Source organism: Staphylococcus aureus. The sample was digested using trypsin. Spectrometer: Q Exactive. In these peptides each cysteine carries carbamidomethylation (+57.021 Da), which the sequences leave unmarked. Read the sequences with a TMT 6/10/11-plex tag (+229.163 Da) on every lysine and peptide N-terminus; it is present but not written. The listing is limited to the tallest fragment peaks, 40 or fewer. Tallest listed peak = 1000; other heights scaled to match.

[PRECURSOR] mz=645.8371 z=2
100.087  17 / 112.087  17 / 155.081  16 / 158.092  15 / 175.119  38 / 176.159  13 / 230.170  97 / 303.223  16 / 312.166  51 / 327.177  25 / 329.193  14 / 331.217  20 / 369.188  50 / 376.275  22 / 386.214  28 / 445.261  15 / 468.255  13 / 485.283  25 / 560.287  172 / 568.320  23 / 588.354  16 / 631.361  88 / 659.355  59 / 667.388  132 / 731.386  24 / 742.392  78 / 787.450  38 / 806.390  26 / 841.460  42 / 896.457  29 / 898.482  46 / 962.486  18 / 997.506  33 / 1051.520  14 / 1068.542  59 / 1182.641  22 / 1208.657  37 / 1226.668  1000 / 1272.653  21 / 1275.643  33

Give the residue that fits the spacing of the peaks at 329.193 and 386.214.
With a residue mass of 57.021, glycine (G) matches the gap of 57.021.

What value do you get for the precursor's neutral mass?
(m/z − 1.00728) × 2 = 1289.660 Da.

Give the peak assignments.
560.287 = b3 | 667.388 = y7-CH4SO | 230.170 = cleaved tag | 631.361 = a4 | 742.392 = b5-CH4SO | 659.355 = b4 | 312.166 = y3-NH3 | 369.188 = y4-NH3 | 898.482 = b7-CH4SO | 841.460 = b6-CH4SO | 175.119 = y1 | 896.457 = y9-CH4SO | 386.214 = y4 | 806.390 = b5 | 485.283 = y5 | 731.386 = y7 | 568.320 = y6-CH4SO | 331.217 = b1 | 962.486 = b7 | 112.087 = immonium R-NH3 | 303.223 = a1 | 158.092 = y1-NH3 | 445.261 = b2 | 329.193 = y3 | 468.255 = y5-NH3

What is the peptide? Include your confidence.
TNDVM[Oxidation]VGPGR
How sure: 0.99
Close rivals: none in contention

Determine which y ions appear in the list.
y1, y3, y4, y5 and y7.

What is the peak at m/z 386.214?
The annotation at m/z 386.214 is y4, which stands for the last 4 residues (GPGR), charge 1+.